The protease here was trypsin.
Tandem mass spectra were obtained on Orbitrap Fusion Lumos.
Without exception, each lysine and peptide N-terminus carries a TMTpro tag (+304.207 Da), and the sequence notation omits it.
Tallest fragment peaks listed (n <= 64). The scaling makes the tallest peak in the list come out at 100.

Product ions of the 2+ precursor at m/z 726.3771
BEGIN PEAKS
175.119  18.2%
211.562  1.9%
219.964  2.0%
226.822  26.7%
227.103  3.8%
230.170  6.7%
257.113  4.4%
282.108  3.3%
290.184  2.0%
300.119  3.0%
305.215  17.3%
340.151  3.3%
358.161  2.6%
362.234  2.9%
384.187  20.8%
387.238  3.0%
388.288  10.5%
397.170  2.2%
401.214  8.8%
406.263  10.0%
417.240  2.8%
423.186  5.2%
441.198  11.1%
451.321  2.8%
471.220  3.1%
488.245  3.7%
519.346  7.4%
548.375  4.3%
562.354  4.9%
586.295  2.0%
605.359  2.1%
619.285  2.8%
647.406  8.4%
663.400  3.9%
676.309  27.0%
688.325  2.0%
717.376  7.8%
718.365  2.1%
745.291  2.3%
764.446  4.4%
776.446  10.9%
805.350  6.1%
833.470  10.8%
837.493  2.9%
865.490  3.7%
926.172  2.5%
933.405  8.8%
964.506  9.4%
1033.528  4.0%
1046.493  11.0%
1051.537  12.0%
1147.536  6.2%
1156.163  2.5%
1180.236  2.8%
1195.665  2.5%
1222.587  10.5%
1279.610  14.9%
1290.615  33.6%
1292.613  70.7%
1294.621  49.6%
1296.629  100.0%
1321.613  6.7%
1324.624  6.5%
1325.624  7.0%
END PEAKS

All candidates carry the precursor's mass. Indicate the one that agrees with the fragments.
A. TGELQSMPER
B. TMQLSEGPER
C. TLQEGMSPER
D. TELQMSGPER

Pick C, TLQEGMSPER.

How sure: 0.99
Peak labels: 175.119 (y(1)) | 305.215 (cleaved tag) | 384.187 (y(3)-NH3) | 401.214 (y(3)) | 406.263 (b(1)) | 471.220 (y(4)-NH3) | 488.245 (y(4)) | 519.346 (b(2)) | 619.285 (y(5)) | 647.406 (b(3)) | 676.309 (y(6)) | 717.376 (parent-H2O^2) | 776.446 (b(4)) | 805.350 (y(7)) | 833.470 (b(5)) | 933.405 (y(8)) | 964.506 (b(6)) | 1033.528 (b(7)-H2O) | 1046.493 (y(9)) | 1051.537 (b(7))